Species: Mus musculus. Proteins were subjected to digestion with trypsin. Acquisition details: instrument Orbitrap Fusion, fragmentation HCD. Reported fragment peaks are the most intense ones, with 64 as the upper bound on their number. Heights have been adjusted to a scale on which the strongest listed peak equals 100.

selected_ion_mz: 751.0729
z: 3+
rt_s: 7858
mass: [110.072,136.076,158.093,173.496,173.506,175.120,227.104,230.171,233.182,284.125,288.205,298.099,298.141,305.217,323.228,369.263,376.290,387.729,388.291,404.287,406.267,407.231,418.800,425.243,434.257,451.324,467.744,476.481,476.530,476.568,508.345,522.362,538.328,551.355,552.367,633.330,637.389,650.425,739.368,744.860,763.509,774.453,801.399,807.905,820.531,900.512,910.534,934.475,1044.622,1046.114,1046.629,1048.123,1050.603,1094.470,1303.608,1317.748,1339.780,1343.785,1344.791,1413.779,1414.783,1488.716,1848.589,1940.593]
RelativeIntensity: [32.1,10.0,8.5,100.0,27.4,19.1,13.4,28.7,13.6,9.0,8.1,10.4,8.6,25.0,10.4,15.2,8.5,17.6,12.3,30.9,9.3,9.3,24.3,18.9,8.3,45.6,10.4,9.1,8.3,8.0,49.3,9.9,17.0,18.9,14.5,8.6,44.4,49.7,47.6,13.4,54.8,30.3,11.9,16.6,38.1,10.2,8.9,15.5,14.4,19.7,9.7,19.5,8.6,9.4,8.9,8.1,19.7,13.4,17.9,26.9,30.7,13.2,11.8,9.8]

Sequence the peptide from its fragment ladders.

Precursor: m/z 751.0729; charge: 3+; neutral mass: 2250.197 Da.

From a start of water plus a proton (19.018), the y ions read from the C-terminal end:
y1 451.324: +432.306 = K(+304.21)
y2 508.345: +57.021 = G
y3 637.389: +129.044 = E
y4 774.453: +137.064 = H
y5 934.475: +160.022 = C(+57.02)
y 1488.716: +554.241 = a gap that this step does not resolve
Step from the last y ion to MH+: 762.49 = a gap that this step does not resolve

b-ion series, N-terminus onward, starting at 1.007 (a proton):
b1 404.287: +403.280 = V with the terminal +304.21
b2 551.355: +147.068 = F
b3 650.425: +99.070 = V
b4 763.509: +113.084 = L/I
b5 820.531: +57.022 = G
b7 1046.629: +226.098 = perhaps E + P (order unknown)
b 1317.748: +271.119 = perhaps D + R (order unknown)

The steps fix [TMTpro]-VFVLG<226.098><271.119>C[Carbamidomethyl]HEGK[TMTpro], where a mass stands for residues that they leave open. Leu and Ile weigh the same, so both are written L.

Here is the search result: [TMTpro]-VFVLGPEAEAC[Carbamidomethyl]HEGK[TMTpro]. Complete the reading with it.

- PE: calculated 226.095, observed 226.098
- AEA: calculated 271.117, observed 271.119
Its calculated mass is 2250.196 Da, and the precursor gives 2250.197.

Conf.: almost certain
Identified fragments:
| m/z | ion |
|---|---|
| 451.324 | y1 |
| 508.345 | y2 |
| 637.389 | y3 |
| 774.453 | y4 |
| 387.729 | y4(2+) |
| 934.475 | y5 |
| 467.744 | y5(2+) |
| 1488.716 | y11 |
| 744.860 | y11(2+) |
| 801.399 | y12(2+) |
| 404.287 | b1 |
| 551.355 | b2 |
| 650.425 | b3 |
| 763.509 | b4 |
| 820.531 | b5 |
| 1046.629 | b7 |
| 1317.748 | b10 |
| 376.290 | a1 |
| 227.104 | PE internal |
| 284.125 | GPE internal |
| 298.099 | C[Carbamidomethyl]H internal |
| 298.141 | PEA internal |
| 110.072 | H immonium |
| 305.217 | whole tag |